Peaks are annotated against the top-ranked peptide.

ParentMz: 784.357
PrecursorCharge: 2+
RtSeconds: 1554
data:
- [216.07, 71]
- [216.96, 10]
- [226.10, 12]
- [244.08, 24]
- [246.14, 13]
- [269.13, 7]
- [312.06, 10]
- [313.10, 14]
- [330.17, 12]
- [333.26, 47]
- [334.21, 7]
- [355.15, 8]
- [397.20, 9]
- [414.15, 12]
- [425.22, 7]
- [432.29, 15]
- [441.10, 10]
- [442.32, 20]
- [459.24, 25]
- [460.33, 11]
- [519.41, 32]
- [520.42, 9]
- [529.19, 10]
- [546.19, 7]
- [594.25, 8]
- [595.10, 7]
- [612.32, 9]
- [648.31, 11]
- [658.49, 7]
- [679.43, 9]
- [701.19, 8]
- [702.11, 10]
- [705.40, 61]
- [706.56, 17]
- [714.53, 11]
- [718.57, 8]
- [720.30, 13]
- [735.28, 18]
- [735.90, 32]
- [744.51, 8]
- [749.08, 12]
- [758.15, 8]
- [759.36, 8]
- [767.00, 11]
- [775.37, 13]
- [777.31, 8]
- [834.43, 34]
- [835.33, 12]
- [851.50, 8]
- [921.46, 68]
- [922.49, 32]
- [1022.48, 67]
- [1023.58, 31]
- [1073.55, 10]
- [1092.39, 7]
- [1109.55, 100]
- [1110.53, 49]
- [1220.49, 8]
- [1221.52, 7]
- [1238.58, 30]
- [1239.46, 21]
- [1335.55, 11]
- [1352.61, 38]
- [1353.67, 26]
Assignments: b2 216.07, y2 246.14, b3-H2O 312.06, b3-NH3 313.10, b3 330.17, y3 333.26, y4 432.29, b4-H2O 441.10, b4 459.24, b4 13C 460.33, y5 519.41, y5 13C 520.42, b5-NH3 529.19, b5 546.19, y6 648.31, y7 705.40, y7 13C 706.56, y14-H2O 2+ 718.57, precursor-H2O 2+ 775.37, y8 834.43, y8 13C 835.33, y9 921.46, y9 13C 922.49, y10 1022.48, y10 13C 1023.58, y11-NH3 1092.39, y11 1109.55, y11 13C 1110.53, y12-H2O 1220.49, y12 1238.58, y12 13C 1239.46, y13-NH3 1335.55, y13 1352.61, y13 13C 1353.67
Peptide: NTNESTSEGESVSVK
Posterior probability: 99%
PTMs: none | Theoretical neutral mass: 1566.7009 Da | Intensity explained: 74% | Observed mass: 1566.699 Da | Cleavage: one end was not made by the enzyme

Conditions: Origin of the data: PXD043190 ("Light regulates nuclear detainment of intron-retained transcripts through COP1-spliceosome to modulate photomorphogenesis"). The sample was taken from Arabidopsis thaliana. Experimental condition: genotype: DCS6 overexpression (YFP tag); treatment: immunoprecipitation bait DCS6 (YFP tag). Cleavage enzyme: trypsin. Mass spectrometer: Orbitrap Fusion. Fragmentation method: HCD. Fragment tolerance: 0.5 m/z.